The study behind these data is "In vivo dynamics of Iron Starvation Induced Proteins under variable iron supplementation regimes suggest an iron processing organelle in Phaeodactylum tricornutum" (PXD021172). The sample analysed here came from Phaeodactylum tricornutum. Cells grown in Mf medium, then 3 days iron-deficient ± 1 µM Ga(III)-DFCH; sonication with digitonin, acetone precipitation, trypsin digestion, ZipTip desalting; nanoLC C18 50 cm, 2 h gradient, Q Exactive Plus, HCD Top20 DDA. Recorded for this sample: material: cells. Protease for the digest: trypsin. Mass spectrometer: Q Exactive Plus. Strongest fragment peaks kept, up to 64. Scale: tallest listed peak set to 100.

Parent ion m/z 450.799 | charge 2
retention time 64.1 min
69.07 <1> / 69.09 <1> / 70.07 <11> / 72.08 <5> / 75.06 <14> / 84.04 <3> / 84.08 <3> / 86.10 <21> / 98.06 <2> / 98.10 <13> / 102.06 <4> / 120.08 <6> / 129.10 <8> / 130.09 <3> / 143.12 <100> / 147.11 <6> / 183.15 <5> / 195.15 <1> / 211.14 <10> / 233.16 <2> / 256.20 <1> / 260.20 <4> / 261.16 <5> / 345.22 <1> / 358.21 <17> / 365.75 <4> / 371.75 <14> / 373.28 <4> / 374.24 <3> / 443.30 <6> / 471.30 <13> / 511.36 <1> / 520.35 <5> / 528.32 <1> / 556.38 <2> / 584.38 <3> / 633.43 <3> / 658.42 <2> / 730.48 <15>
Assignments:
y1 +K	147.11
y2 +L	260.20
y3 +L	373.28
y4 +F	520.35
y5 +L	633.43
y6 +P	730.48
y6²⁺	365.75
b4	528.32
y1-H2O	129.10
y1-NH3	130.09
a1	143.12
int(PL-CO)	183.15
int(PL)	211.14
int(LF-CO)	233.16
int(LF)	261.16
int(PLF)	358.21
int(LFL)	374.24
int(PLFL)	471.30
int(PLFLL)	584.38
imm(P)	70.07
imm(K-NH3)	84.08
imm(L/I)	86.10
imm(F)	120.08
Match: (cam)-IPLFLLK, 90%
PTMs: carbamidomethylation on the N-terminus
Intensity explained: 78%
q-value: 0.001
Taxon: Phaeodactylum tricornutum
Observed mass: 899.583 Da
Order taken from the database: none